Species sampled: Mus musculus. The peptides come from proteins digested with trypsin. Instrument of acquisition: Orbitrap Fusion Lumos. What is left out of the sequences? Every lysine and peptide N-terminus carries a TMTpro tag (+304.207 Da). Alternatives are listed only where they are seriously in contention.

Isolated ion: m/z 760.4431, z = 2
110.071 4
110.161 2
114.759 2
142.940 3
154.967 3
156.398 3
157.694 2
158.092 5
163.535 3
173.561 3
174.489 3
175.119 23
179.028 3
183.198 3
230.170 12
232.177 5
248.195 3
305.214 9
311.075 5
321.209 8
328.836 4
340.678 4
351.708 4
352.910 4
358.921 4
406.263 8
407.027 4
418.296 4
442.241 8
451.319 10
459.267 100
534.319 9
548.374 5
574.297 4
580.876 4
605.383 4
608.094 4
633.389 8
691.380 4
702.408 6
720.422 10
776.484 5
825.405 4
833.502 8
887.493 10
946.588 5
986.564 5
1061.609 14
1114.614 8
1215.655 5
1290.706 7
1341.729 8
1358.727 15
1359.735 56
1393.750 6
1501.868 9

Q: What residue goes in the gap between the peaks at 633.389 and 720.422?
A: The spacing comes out at 87.033. That corresponds to serine (S), residue mass 87.032.

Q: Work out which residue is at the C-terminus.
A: Arginine, R.

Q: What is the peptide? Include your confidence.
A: TQVSILDNGLR (confident, 99%)

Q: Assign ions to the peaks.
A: 175.12: y1+, 459.27: y4+, 574.30: y5+, 887.49: y8+, 986.56: y9+, 1114.61: y10+, 406.26: b1+, 534.32: b2+, 633.39: b3+, 720.42: b4+, 833.50: b5+, 946.59: b6+, 1061.61: b7+, 158.09: y1-NH3+, 442.24: y4-NH3+, 702.41: b4-H2O+, 1215.66: b9-NH3+, 305.21: intact tag